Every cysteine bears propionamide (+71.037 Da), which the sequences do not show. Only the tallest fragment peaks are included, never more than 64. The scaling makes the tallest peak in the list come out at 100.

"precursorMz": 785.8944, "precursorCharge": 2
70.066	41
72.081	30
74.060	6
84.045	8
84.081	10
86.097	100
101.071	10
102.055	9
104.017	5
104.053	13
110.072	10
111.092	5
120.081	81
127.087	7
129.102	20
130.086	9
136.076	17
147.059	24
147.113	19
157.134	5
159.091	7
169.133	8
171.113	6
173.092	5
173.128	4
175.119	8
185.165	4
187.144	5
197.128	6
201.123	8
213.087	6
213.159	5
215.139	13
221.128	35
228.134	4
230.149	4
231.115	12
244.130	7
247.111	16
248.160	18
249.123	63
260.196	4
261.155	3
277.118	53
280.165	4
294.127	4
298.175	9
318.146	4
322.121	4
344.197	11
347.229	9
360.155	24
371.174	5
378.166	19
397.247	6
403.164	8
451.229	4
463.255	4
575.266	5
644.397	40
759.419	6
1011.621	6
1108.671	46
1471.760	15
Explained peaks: 147.113 y1, 248.160 y2, 347.229 y3, 644.397 y6, 759.419 y7, 277.118 b2, 378.166 b3, 129.102 y1-H2O, 130.086 y1-NH3, 230.149 y2-H2O, 360.155 b3-H2O, 249.123 a2, 173.128 int SL-CO, 185.165 int LV-CO, 201.123 int SL, 213.087 int DP, 213.159 int LV, 280.165 int PSL-H2O, 294.127 int FC-CO, 298.175 int PSL, 322.121 int FC, 397.247 int PSLV, 403.164 int CLD, 70.066 Imm-P, 72.081 Imm-V, 74.060 Imm-T, 84.045 Imm-E-H2O, 84.081 Imm-K-NH3, 86.097 Imm-L/I, 102.055 Imm-E, 120.081 Imm-F
Proposed sequence: FETFCLDPSLVTK, very high
PTMs: only the fixed ones; Matched intensity: 65%; Bond coverage: 7 of 12; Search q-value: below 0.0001; Protein match: Signal recognition particle subunit SRP68 (SRP68, Q9UHB9); Organism: Homo sapiens

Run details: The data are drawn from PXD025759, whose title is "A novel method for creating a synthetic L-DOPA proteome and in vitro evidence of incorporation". The sample comes from Homo sapiens. The sample: strain: SH-SY5Y; material: cell lysate tryptic digest (pooled, untreated cells); treatment: none (unconverted control digest); dose: none. The sample was digested using trypsin. Measurements were performed with Q Exactive as the instrument.